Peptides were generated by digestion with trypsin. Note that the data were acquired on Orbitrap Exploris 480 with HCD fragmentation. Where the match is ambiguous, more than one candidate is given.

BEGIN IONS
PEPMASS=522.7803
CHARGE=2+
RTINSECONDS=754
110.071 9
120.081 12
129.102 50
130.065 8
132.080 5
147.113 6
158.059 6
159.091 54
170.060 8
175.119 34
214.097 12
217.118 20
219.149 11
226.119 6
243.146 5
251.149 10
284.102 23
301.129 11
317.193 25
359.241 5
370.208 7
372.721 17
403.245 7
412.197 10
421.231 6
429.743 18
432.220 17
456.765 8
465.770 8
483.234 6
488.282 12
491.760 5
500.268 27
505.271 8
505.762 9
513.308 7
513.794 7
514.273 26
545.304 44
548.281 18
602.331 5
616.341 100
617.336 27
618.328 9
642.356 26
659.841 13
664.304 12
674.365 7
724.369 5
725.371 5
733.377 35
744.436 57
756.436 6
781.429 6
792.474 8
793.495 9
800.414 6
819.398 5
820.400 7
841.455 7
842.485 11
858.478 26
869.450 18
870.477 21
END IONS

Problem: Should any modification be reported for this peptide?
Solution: No.

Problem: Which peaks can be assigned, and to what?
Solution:
ion	m/z
imm(W)	159.091
y1	175.119
internal NK	243.146
b2-NH3	284.102
b2	301.129
y3	317.193
y7^2	372.721
b3-NH3	412.197
y8-NH3^2	421.231
y8^2	429.743
y4	432.220
b4-NH3	483.234
precursor-NH3^2	514.273
y5	545.304
y6	616.341
y7	744.436
y8-NH3	841.455
y8	858.478

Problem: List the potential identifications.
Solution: WNKALDAAR
P(correct): 90%
Apparently also in the isolation window: VFRPSSPVR, 2+, precursor 522.80. Ions: b3 403.245, y6 642.356, b6 674.365, b8 870.477